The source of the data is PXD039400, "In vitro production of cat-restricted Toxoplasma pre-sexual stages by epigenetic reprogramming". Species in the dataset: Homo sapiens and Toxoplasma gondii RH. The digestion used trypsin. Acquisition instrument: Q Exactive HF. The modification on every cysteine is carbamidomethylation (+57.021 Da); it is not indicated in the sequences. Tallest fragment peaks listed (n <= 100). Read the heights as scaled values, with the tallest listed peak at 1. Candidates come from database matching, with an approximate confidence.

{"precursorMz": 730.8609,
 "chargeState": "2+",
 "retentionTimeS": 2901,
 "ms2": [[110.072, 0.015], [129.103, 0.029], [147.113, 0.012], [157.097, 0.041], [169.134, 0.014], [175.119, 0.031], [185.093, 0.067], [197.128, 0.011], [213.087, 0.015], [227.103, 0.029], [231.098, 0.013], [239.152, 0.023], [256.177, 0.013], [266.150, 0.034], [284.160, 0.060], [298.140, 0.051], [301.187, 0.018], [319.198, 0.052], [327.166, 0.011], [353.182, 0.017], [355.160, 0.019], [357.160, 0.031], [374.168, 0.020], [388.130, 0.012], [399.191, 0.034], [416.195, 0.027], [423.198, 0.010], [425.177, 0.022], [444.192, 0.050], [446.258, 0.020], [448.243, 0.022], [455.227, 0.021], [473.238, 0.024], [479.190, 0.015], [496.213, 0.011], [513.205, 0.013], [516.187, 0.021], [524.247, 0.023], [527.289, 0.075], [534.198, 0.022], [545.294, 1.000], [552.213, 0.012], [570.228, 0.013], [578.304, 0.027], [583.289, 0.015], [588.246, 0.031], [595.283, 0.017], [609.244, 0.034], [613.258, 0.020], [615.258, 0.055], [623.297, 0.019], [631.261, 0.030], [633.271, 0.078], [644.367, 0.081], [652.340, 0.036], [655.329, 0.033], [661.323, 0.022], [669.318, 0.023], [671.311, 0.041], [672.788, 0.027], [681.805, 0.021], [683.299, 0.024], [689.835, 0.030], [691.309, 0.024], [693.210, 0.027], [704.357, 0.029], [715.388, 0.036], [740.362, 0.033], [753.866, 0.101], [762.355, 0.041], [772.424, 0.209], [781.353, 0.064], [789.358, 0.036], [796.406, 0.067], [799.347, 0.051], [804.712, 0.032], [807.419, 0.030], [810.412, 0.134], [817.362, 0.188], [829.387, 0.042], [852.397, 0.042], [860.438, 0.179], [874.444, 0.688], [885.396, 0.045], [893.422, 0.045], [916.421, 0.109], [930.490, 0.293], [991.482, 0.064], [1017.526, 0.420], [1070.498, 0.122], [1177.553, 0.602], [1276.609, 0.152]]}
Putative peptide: SPVCSGTGAVPEATK
Probability correct: 99%
Could also be: none in contention
Modifications: only the fixed ones; Cleavages seen: 11 of 14; Species: Toxoplasma gondii; Measured neutral mass: 1459.707 Da; Stretches of unproven order: S1-P2, G8-A9, A13-T14
Fragment ions: 147.113 = y1; 319.198 = y3; 448.243 = y4; 545.294 = y5; 644.367 = y6; 772.424 = y8; 930.490 = y10; 1017.526 = y11; 1177.553 = y12; 1276.609 = y13; 185.093 = b2; 284.160 = b3; 444.192 = b4; 588.246 = b6; 817.362 = b9; 916.421 = b10; 129.103 = y1-H2O; 301.187 = y3-H2O; 527.289 = y5-H2O; 266.150 = b3-H2O; 570.228 = b6-H2O; 799.347 = b9-H2O; 157.097 = a2; 416.195 = a4; 789.358 = a9; 169.134 = int(PV-CO); 197.128 = int(PV); 227.103 = int(PE); 298.140 = int(PEA); 357.160 = int(PVC); 399.191 = int(PEAT)